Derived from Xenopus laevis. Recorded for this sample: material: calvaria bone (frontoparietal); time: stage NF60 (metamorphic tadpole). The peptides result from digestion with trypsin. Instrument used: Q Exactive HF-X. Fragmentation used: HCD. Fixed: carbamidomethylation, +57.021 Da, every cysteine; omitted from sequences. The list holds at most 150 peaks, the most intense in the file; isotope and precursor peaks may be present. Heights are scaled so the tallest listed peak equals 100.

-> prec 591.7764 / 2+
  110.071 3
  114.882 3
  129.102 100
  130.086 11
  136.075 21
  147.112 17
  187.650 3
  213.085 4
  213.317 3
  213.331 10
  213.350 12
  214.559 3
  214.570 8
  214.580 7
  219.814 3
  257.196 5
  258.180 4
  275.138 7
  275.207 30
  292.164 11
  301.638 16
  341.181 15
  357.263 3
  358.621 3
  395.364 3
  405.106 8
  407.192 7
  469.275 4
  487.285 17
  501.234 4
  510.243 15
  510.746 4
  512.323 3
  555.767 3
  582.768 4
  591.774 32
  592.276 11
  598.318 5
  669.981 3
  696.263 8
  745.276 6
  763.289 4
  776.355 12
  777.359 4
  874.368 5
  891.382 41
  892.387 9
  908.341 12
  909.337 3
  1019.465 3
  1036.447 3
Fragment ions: y1 at 147.112; y2 at 275.207; y4 at 487.285; y6 at 776.355; y7 at 891.382; y8^2+ at 510.243; b2 at 292.164; b3 at 407.192; b5 at 696.263; b7 at 908.341; y1-H2O at 129.102; y1-NH3 at 130.086; y2-H2O at 257.196; y2-NH3 at 258.180; y4-H2O at 469.275; y5-H2O at 598.318; y8-H2O^2+ at 501.234; b2-NH3 at 275.138; precursor-H2O^2+ at 582.768; precursor^2+ at 591.774; internal PD at 213.085; internal PDK at 341.181; internal DCE at 405.106; Imm-Y at 136.075; y8^2+ M+1 at 510.746; precursor^2+ M+1 at 592.276; y6 M+1 at 777.359; y7 M+1 at 892.387; b7 M+1 at 909.337
Candidate peptides:
1. YKDCEPDKK - 99%
Molecular formula: C50H79N13O18S; Monoisotopic mass: 1181.5387 Da; Precursor mass error: -0.4 ppm; Cleavages seen: 6 of 8; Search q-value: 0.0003; Protein match: Prothrombin (f2.S, Q6DFJ5)